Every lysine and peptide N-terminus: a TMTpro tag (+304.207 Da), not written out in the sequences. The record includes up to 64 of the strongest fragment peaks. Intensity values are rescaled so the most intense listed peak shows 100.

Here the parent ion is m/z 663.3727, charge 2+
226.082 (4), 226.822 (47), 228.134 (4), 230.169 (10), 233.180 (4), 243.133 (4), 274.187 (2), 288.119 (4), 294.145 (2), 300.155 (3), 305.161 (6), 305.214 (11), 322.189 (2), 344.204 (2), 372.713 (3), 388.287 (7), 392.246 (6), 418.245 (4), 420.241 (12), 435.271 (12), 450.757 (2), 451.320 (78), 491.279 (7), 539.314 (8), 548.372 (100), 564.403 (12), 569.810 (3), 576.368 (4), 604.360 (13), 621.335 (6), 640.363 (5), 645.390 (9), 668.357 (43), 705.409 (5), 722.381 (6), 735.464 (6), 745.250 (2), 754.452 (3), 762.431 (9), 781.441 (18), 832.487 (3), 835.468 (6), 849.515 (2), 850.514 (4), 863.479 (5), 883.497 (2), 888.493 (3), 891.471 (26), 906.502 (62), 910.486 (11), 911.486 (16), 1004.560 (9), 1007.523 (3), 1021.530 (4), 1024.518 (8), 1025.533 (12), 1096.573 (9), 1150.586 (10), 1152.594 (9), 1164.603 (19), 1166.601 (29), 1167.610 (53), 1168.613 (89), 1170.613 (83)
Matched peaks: y8 at 906.502, b6 at 891.471, b3 at 604.360, b1 at 420.241, y3 at 435.271, cleaved tag at 305.214, b7 at 1004.560, b5 at 762.431, b2 at 491.279, y2-NH3 at 305.161, y5 at 621.335, a1 at 392.246, y6 at 722.381, y7 at 835.468, b4 at 705.409, a6 at 863.479, internal TGE at 288.119, a3 at 576.368, y8-H2O at 888.493, internal GEL at 300.155, y2 at 322.189
What it could be:
1. DALTGELFR (confidence 99%)
Precursor error: -0.2 ppm
Matched intensity: 22%
Backbone bonds with an ion: 7 of 8
Measured neutral mass: 1324.731 Da
Further peaks fit a co-eluting peptide: SFEIENLNGNIK, 3+, precursor 662.71. Ions: y1 at 451.320, b2 at 539.314, y2 at 564.403, b3 at 668.357, y4 at 735.464, b4 at 781.441, y5 at 849.515, b5 at 910.486

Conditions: Enzyme used for proteolysis: trypsin. Acquisition instrument: Orbitrap Fusion Lumos.